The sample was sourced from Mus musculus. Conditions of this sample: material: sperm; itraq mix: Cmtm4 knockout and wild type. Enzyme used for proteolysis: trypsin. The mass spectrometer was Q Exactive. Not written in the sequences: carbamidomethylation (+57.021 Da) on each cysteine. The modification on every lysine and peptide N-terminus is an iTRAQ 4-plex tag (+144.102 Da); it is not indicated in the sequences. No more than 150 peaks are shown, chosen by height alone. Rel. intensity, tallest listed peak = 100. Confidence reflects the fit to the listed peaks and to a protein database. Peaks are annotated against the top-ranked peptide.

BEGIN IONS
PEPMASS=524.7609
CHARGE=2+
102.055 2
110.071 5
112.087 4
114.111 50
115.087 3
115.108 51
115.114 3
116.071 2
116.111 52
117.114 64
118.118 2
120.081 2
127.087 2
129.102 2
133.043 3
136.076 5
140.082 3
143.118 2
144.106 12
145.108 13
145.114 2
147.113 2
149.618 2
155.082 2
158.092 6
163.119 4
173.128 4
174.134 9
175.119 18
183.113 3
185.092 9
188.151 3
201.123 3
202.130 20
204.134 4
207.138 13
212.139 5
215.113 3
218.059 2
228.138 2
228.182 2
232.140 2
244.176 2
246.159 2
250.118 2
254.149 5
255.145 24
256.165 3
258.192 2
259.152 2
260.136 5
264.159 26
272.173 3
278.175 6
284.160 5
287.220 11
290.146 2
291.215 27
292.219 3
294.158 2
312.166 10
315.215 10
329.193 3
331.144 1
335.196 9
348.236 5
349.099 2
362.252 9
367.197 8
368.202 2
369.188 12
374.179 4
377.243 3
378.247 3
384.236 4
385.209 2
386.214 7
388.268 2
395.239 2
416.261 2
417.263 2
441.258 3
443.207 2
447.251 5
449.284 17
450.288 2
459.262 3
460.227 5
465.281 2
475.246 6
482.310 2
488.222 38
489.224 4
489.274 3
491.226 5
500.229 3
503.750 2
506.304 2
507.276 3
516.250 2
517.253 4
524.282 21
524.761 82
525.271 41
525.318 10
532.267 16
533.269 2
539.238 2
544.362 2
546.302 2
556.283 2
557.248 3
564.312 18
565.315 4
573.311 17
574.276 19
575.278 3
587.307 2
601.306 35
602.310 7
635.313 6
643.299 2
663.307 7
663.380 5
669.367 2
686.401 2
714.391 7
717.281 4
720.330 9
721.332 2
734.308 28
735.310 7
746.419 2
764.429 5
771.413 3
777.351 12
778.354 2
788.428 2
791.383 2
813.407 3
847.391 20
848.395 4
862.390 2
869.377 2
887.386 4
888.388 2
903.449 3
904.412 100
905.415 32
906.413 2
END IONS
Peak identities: y1 (175.119), y2 (272.173), y3 (329.193), y4 (386.214), y5 (517.253), y6 (574.276), y7 (734.308), y8 (847.391), b1 (202.130), b2 (315.215), b3 (475.246), b4 (532.267), b5 (663.307), b6 (720.330), b7 (777.351), y1-NH3 (158.092), y2-NH3 (255.145), y3-NH3 (312.166), y4-H2O (368.202), y4-NH3 (369.188), y5-NH3 (500.229), y6-NH3 (557.248), y7-NH3 (717.281), a1 (174.134), a2 (287.220), a3 (447.251), a5 (635.313), precursor-NH3^2+ (516.250), precursor^2+ (524.761), int LCG (331.144), int CGM (349.099), immonium R-NH3 (112.087), immonium C(cam) (133.043), whole tag (145.108), reporter ion (114.111), reporter ion (115.108), reporter ion (115.114), reporter ion (116.111), reporter ion (117.114), reporter ion 13C (118.118), b4 13C (533.269), y6 13C (575.278), b6 13C (721.332), y7 13C (735.310), b7 13C (778.354), y8 13C (848.395)
Proposed peptide: GLCGMGGPR (confidence 99%)
PTMs: only the fixed ones
Chemical formula: C39[13C]3H73N14[15N]O12S2
Calculated monoisotopic mass: 1047.5076 Da
Error: -0.3 ppm
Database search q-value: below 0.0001
From protein: Putative hydrolase DDAH2 (Ddah2, Q99LD8)
Position in protein: 174-182
Organism: Mus musculus
Order taken from the database: none